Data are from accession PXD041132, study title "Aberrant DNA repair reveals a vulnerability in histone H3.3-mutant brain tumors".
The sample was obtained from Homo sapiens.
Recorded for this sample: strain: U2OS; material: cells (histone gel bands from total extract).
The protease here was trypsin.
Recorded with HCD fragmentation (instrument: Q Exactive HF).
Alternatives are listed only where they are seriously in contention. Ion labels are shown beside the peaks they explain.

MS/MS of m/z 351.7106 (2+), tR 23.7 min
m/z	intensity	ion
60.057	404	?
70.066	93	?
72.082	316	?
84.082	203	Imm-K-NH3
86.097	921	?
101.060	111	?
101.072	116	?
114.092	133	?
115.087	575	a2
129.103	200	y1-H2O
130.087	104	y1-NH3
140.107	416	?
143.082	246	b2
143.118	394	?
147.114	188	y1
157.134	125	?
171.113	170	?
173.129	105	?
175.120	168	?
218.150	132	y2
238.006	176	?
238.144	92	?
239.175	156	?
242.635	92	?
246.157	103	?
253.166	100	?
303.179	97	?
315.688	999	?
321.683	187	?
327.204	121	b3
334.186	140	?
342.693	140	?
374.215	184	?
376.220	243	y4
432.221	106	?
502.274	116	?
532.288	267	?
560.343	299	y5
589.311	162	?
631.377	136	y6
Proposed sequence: AAK[+56.0262]SAAK (0.90)
Monoisotopic mass: 701.4072 Da
Precursor mass error: -0.8 ppm
Share of listed intensity explained: 27%
Bond coverage: 5 of 6
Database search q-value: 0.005
Stretches of unproven order: S4-A5